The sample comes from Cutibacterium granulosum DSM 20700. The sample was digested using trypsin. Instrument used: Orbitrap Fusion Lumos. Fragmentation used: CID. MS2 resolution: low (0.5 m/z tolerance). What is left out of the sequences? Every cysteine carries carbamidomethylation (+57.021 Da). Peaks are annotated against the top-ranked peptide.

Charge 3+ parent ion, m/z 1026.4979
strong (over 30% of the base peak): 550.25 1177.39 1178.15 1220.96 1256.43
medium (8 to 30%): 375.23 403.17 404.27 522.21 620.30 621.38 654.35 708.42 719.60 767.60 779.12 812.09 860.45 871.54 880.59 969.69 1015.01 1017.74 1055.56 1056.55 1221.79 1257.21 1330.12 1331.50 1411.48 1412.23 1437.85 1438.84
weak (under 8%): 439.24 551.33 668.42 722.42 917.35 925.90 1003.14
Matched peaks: 1055.56 y9, 719.60 y13++, 925.90 y16++, 1177.39 y20++, 1220.96 y21++, 1256.43 y22++, 1330.12 y23++, 1411.48 y24++, 668.42 y5-NH3, 917.35 y16-NH3++, 403.17 b4-NH3, 550.25 b5-NH3, 621.38 b6-NH3, 708.42 b7-NH3, 812.09 b14-H2O++, 860.45 b15-H2O++, 1003.14 b18-H2O++, 620.30 b6-H2O or y11++, 779.12 y14-H2O++ or y20-H2O+++, 1437.85 y13 or y25-H2O++, 551.33 b5-NH3 isotope, 1056.55 y9 isotope
Proposed sequence: QGAYFASPCFVQFHPTALPVSSHWQSK (prob. 90%)
Modifications: only the fixed ones | Calculated monoisotopic mass: 3076.4654 Da | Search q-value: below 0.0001 | Observed mass: 3076.472 Da | Residues the ladder does not order: Q1-A3, P8-V11, Q12-H14, P15-L18, P19-K27